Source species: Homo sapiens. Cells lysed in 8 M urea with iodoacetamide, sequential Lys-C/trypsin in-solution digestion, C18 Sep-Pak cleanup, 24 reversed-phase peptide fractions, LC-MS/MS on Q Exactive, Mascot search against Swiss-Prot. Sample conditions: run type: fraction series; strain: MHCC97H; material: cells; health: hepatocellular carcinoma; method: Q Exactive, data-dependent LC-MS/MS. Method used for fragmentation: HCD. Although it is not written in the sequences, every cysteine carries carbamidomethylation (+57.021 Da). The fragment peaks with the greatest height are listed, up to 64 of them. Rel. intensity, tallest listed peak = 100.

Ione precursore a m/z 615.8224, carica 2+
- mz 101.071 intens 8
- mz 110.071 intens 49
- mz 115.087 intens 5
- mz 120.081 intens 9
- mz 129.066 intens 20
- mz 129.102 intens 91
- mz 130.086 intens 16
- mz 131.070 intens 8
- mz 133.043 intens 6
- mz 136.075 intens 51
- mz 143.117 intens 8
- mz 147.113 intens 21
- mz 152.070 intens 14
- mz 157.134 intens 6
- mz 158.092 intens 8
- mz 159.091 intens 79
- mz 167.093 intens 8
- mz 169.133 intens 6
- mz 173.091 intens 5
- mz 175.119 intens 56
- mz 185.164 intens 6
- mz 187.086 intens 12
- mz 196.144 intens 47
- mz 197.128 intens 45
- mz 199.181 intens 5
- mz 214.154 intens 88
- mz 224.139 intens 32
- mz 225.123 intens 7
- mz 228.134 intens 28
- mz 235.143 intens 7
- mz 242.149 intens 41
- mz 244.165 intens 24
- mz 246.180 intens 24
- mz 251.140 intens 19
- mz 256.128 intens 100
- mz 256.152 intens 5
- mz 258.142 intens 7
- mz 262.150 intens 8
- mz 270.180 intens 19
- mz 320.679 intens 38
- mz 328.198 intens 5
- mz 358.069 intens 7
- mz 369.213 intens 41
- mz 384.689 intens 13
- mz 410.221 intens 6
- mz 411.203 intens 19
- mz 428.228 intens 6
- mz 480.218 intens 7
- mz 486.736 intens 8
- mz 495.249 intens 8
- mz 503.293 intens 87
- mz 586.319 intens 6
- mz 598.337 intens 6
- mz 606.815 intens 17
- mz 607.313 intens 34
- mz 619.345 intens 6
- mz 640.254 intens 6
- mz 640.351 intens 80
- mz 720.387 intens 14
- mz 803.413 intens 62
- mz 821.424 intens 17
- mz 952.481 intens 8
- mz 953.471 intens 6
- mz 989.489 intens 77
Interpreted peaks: 101.071: a(1) | 110.071: Imm-H | 129.066: int GA | 136.075: Imm-Y | 158.092: y(1)-NH3 | 159.091: Imm-W | 175.119: y(1) | 214.154: a(2) | 224.139: b(2)-H2O | 225.123: b(2)-NH3 | 242.149: b(2) | 262.150: y(2) | 320.679: y(6)++ | 410.221: b(3)-H2O | 411.203: b(3)-NH3 | 428.228: b(3) | 486.736: y(8)-NH3++ | 495.249: y(8)++ | 503.293: y(5) | 606.815: prec-H2O++ | 607.313: prec-NH3++ | 640.351: y(6) | 803.413: y(7) | 989.489: y(8)
Suggested sequence: QIWYHGAISR
ID confidence: 0.99
Elemental formula: C57H83N17O14
Theoretical neutral mass: 1229.6305 Da
Cleavages seen: 6 of 9
Residues the ladder does not order: Q1-I2, G6-I8